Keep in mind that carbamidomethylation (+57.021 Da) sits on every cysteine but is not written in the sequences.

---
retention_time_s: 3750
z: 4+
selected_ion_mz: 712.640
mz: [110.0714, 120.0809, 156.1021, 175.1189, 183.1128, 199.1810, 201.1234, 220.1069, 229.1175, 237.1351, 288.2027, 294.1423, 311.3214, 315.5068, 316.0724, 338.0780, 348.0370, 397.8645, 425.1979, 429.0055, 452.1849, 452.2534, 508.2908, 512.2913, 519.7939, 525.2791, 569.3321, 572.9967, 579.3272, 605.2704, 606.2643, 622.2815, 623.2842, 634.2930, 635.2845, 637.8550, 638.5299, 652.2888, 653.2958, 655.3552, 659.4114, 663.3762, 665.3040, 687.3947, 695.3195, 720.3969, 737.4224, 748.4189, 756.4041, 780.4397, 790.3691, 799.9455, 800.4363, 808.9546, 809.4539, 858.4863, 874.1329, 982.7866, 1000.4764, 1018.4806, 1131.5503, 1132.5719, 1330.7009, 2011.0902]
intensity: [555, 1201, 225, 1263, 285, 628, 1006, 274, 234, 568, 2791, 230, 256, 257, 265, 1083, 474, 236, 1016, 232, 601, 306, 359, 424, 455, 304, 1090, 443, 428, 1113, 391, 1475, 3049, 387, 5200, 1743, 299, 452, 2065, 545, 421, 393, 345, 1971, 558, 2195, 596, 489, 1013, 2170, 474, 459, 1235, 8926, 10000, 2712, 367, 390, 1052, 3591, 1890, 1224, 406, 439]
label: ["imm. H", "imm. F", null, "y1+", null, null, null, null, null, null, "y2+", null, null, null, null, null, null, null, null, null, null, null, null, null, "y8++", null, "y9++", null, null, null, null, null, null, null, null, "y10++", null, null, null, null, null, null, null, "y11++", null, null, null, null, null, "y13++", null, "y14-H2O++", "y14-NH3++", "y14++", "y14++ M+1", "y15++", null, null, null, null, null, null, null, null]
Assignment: (+42.01)-EVQKFTEDLVGSVVHVLSHRQELR 90%
Modified residues: acetylation on the N-terminus; Molecular formula: C125H203N37O39; Explained intensity: 47%; Protein match: MTOR-associated protein MEAK7 (MEAK7, Q6P9B6); Residues: 125-148; Measured neutral mass: 2846.531 Da; Residues whose order the peaks leave open: E1-L9, S12-V13, L17-E22

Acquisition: Derived from Homo sapiens. The protease here was trypsin. The fragmentation method was HCD.